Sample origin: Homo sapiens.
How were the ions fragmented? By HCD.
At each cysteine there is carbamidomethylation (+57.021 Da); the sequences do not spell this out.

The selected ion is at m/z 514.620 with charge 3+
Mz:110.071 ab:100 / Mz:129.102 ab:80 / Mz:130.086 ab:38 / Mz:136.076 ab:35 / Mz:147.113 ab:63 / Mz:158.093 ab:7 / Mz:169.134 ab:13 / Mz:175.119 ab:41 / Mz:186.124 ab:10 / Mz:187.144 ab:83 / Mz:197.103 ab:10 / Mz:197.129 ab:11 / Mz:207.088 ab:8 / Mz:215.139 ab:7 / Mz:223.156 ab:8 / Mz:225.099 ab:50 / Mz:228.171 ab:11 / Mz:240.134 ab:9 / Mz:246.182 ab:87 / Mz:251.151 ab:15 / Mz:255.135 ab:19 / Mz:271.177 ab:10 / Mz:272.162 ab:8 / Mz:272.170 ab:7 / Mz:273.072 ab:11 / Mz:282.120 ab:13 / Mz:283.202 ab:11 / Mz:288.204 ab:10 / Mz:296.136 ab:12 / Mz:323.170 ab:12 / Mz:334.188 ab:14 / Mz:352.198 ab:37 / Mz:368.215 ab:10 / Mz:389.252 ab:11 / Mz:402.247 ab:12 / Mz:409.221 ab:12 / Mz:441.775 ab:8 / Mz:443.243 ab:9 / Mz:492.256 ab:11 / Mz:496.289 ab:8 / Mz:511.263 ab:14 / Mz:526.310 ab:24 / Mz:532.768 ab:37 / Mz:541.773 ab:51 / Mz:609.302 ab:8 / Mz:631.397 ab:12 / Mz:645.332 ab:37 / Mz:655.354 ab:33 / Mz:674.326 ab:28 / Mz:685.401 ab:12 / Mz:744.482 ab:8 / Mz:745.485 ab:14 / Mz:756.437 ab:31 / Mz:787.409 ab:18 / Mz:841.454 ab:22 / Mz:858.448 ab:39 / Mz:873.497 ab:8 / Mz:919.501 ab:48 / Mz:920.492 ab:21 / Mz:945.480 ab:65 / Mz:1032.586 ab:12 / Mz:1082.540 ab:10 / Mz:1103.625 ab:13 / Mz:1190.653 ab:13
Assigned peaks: 147.113 -> y1 +K, 246.182 -> y2 +V, 685.401 -> y6, 756.437 -> y7 +A, 919.501 -> y8 +Y, 1032.586 -> y9 +I, 1103.625 -> y10 +A, 1190.653 -> y11 +S, 443.243 -> y12^3+ +H, 215.139 -> b2 +TL, 352.198 -> b3 +H, 129.102 -> y1-H2O, 130.086 -> y1-NH3, 228.171 -> y2-H2O, 655.354 -> y12-H2O^2+, 197.129 -> b2-H2O, 334.188 -> b3-H2O, 492.256 -> b5-H2O, 187.144 -> a2, 197.103 -> int HS-CO, 207.088 -> int HS-H2O, 223.156 -> int LH-CO, 225.099 -> int HS, 251.151 -> int LH, 272.162 -> int SAI, 296.136 -> int HSA, 409.221 -> int LHSA, 110.071 -> imm. H, 136.076 -> imm. Y
First choice: TLHSAIYAARPDVK
Estimated probability: 0.99
Modifications: none | Molecular formula: C69H112N20O20 | Calculated mass: 1540.8362 Da | Cleavages seen: 9 of 13 | Source protein: Alpha-adducin (ADD1, P35611) | Position in protein: 222-235 | Organism: Homo sapiens | Precursor neutral mass: 1540.838 Da